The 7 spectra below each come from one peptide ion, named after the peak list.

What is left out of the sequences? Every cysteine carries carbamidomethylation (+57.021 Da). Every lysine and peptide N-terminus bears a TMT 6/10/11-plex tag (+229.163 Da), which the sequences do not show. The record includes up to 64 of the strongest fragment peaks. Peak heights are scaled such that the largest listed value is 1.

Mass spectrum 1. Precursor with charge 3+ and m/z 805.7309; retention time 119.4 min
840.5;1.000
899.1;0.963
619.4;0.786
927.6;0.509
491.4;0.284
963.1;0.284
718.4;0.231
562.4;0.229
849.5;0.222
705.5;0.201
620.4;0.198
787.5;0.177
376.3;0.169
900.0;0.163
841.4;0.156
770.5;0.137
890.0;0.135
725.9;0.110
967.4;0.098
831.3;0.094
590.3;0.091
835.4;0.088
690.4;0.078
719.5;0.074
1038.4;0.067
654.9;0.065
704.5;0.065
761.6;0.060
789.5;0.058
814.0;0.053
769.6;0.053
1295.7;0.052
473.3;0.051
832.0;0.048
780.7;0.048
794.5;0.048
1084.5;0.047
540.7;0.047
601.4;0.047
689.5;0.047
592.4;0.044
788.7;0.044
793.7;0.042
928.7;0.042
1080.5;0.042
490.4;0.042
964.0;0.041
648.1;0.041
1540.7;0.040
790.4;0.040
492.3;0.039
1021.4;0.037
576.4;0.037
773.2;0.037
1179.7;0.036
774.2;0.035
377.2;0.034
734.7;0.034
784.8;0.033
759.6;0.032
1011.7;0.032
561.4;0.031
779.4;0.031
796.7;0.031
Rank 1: LESLYSDEEDESAVGADK
Assignment confidence: near certain, 99%
Intensity explained: 69% | Protein match: Solute carrier family 12 member 4 (SLC12A4, Q9UP95)
Fragment annotation: 376.3 [y1], 377.2 [y1 M+1], 473.3 [y2-H2O], 491.4 [y2], 492.3 [y2 M+1], 562.4 [y3], 601.4 [y4-H2O], 619.4 [y4], 620.4 [y4 M+1], 718.4 [y5], 719.5 [y5 M+1], 770.5 [b11²⁺], 789.5 [y6], 814.0 [b12²⁺], 835.4 [b5], 840.5 [b13-H2O²⁺], 849.5 [b13²⁺], 890.0 [b14-H2O²⁺], 899.1 [b14²⁺], 927.6 [b15²⁺], 963.1 [b16²⁺], 1295.7 [b9]

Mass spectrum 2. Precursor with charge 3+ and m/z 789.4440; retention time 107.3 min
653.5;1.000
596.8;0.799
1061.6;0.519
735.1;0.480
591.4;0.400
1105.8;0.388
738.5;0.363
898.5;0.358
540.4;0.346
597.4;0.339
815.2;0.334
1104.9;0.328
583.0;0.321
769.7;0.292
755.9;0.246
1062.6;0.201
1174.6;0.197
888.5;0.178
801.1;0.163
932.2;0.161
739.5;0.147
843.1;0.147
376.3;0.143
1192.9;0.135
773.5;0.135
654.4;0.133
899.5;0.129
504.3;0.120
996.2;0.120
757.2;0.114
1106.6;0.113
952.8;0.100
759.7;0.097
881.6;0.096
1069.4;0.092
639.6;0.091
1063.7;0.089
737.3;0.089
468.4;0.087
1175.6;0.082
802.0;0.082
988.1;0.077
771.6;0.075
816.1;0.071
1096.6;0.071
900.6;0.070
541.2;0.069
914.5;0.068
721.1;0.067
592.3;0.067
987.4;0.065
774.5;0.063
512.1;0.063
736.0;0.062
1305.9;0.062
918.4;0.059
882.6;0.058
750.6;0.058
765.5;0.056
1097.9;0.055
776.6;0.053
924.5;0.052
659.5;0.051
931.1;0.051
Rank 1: YKGQSGIIYCFSQK
Assignment confidence: near certain, 99%
Intensity explained: 59% | Protein match: ATP-dependent DNA helicase Q1 (RECQL, P46063)
Fragment annotation: 376.3 [y1], 468.4 [b4²⁺], 504.3 [y2], 512.1 [b5²⁺], 540.4 [b6²⁺], 591.4 [y3], 592.3 [y3 M+1], 596.8 [b7²⁺], 653.5 [b8²⁺], 735.1 [b9²⁺], 738.5 [y4], 739.5 [y4 M+1], 750.6 [b2], 771.6 [y11-H2O²⁺], 815.2 [b10²⁺], 888.5 [b11²⁺], 898.5 [y5], 899.5 [y5 M+1], 932.2 [b12²⁺], 996.2 [b13²⁺], 1061.6 [y6], 1062.6 [y6 M+1], 1174.6 [y7], 1175.6 [y7 M+1], 1192.9 [b7], 1305.9 [b8]

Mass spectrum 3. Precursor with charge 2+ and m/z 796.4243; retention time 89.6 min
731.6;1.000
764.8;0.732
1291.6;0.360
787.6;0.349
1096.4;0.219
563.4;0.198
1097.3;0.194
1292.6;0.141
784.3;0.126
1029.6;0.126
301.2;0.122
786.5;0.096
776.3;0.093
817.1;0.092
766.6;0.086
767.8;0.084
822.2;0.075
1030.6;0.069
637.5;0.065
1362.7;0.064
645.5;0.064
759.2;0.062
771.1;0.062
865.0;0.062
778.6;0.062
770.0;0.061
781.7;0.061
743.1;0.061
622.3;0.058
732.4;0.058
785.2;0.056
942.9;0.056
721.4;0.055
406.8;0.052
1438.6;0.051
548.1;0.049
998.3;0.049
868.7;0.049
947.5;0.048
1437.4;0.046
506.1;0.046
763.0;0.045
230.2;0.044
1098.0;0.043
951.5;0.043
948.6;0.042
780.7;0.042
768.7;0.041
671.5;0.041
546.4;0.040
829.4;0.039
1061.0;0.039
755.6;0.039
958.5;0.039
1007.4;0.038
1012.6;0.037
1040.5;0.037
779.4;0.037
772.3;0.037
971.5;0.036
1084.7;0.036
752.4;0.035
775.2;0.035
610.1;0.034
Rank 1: APSWEASAPPPPR
Assignment confidence: very likely, 90%
Intensity explained: 24% | Protein match: G protein-regulated inducer of neurite outgrowth 1 (GPRIN1, Q7Z2K8)
Fragment annotation: 301.2 [b1], 546.4 [y5-NH3], 563.4 [y5], 671.5 [b4], 721.4 [y7], 787.6 [p-H2O²⁺], 958.5 [b7], 1029.6 [b8], 1030.6 [b8 M+1], 1291.6 [y12], 1292.6 [y12 M+1]

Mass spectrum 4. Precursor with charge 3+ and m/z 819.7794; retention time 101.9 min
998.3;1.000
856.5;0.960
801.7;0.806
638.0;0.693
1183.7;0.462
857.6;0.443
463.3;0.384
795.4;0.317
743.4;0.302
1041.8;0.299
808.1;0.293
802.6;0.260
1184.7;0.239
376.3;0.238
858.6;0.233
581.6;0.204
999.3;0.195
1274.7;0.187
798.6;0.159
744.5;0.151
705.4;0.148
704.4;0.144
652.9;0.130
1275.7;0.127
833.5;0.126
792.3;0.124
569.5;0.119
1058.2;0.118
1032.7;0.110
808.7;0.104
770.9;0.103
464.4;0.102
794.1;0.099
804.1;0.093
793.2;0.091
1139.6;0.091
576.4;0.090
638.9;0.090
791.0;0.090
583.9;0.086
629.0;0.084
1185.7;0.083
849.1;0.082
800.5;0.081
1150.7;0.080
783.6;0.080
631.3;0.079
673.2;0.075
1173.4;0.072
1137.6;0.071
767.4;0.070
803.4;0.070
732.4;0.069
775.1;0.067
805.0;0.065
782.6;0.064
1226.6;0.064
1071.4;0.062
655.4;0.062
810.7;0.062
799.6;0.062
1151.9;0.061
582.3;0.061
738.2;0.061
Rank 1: AQGGTVLPTEPQSEEQLSK
Assignment confidence: very likely, 90%
Intensity explained: 61% | Protein match: Golgin subfamily B member 1 (GOLGB1, Q14789)
Fragment annotation: 376.3 [y1], 463.3 [y2], 464.4 [y2 M+1], 576.4 [y3], 629.0 [y9-H2O²⁺], 638.0 [y9²⁺], 704.4 [y4], 743.4 [b6], 744.5 [b6 M+1], 801.7 [y12²⁺], 804.1 [b14-H2O²⁺], 833.5 [y5], 849.1 [y13-H2O²⁺], 856.5 [b7], 857.6 [b7 M+1], 998.3 [b17²⁺], 1032.7 [b18-H2O²⁺], 1041.8 [b18²⁺], 1183.7 [b10], 1184.7 [b10 M+1], 1274.7 [y9], 1275.7 [y9 M+1]

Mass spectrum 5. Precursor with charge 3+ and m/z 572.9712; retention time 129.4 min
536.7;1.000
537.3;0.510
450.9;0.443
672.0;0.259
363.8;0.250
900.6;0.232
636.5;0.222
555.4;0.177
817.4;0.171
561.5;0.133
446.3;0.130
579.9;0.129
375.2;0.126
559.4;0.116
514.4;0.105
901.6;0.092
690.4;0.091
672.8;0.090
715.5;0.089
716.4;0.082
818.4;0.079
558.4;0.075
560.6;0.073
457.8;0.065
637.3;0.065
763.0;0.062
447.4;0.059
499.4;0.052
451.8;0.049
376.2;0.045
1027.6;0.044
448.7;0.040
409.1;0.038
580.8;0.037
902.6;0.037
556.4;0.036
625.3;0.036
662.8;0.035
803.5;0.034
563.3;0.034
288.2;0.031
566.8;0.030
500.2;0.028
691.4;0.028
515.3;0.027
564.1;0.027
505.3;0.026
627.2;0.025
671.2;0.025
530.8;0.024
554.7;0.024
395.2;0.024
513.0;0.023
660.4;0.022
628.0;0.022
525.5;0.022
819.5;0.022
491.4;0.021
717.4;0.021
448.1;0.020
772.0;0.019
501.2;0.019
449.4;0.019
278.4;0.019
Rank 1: GPDGCTPLMLASLR
Assignment confidence: near certain, 99%
Intensity explained: 43% | Protein match: Neurogenic locus notch homolog protein 2 (NOTCH2, Q04721)
Fragment annotation: 288.2 [y2], 375.2 [y3], 376.2 [y3 M+1], 446.3 [y4], 450.9 [y8²⁺], 457.8 [b7²⁺], 499.4 [b3], 514.4 [b8²⁺], 559.4 [y5], 579.9 [b9²⁺], 636.5 [b10²⁺], 672.0 [b11²⁺], 690.4 [y6], 691.4 [y6 M+1], 715.5 [b12²⁺], 803.5 [y7], 817.4 [b6], 818.4 [b6 M+1], 900.6 [y8], 901.6 [y8 M+1], 1027.6 [b8]

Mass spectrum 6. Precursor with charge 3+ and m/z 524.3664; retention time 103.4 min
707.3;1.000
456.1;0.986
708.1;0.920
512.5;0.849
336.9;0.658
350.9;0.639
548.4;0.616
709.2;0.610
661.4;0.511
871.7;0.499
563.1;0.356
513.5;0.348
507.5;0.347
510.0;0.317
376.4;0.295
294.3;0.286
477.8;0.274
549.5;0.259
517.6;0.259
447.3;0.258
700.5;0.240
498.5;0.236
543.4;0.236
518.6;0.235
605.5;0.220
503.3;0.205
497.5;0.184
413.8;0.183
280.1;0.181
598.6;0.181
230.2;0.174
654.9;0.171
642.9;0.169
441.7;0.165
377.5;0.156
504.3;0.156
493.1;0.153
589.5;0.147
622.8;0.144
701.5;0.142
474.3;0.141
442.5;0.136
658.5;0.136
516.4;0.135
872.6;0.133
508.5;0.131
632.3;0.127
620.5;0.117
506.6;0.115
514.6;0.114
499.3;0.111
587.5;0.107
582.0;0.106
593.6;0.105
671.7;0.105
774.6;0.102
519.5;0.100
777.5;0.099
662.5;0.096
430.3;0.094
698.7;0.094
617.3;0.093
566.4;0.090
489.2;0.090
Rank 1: KIPLITAK
Assignment confidence: near certain, 99%
Intensity explained: 41% | Protein match: YEATS domain-containing protein 2 (YEATS2, Q9ULM3)
Fragment annotation: 294.3 [b1²⁺], 350.9 [b2²⁺], 376.4 [y1], 430.3 [y2-NH3], 447.3 [y2], 456.1 [b4²⁺], 493.1 [y7²⁺], 512.5 [b5²⁺], 548.4 [y3], 549.5 [y3 M+1], 563.1 [b6²⁺], 587.5 [b1], 598.6 [b7²⁺], 661.4 [y4], 662.5 [y4 M+1], 700.5 [b2], 701.5 [b2 M+1], 774.6 [y5], 871.7 [y6], 872.6 [y6 M+1]

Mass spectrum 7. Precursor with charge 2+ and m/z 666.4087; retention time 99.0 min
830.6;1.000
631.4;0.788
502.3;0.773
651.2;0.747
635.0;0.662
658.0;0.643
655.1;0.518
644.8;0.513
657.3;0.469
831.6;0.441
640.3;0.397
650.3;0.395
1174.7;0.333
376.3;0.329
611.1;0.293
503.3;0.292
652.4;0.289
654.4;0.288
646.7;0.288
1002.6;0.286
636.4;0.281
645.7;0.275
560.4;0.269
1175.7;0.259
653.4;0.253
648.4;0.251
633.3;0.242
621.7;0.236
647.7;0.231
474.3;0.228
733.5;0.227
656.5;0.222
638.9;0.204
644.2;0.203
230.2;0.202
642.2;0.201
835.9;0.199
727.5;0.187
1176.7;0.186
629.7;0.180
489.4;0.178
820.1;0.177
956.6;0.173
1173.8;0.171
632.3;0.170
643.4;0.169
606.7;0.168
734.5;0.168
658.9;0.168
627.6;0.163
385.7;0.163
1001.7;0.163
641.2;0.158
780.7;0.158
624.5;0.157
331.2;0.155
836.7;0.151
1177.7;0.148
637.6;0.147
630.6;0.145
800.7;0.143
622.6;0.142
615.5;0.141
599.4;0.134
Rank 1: TGNPPFIK
Assignment confidence: near certain, 99%
Intensity explained: 28% | Protein match: Tyrosine-protein kinase JAK2 (JAK2, O60674)
Fragment annotation: 331.2 [b1], 376.3 [y1], 474.3 [a3], 489.4 [y2], 502.3 [b3], 503.3 [b3 M+1], 599.4 [b4], 636.4 [y3], 637.6 [y3 M+1], 657.3 [p-H2O²⁺], 733.5 [y4], 830.6 [y5], 831.6 [y5 M+1], 956.6 [b7], 1001.7 [y7]

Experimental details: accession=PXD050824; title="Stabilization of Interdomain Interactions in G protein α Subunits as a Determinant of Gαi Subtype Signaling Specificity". organism=Homo sapiens. The proteins underwent trypsin digestion. Measured on Orbitrap Fusion (CID). Low-resolution MS/MS; allow 0.5 m/z on fragment masses.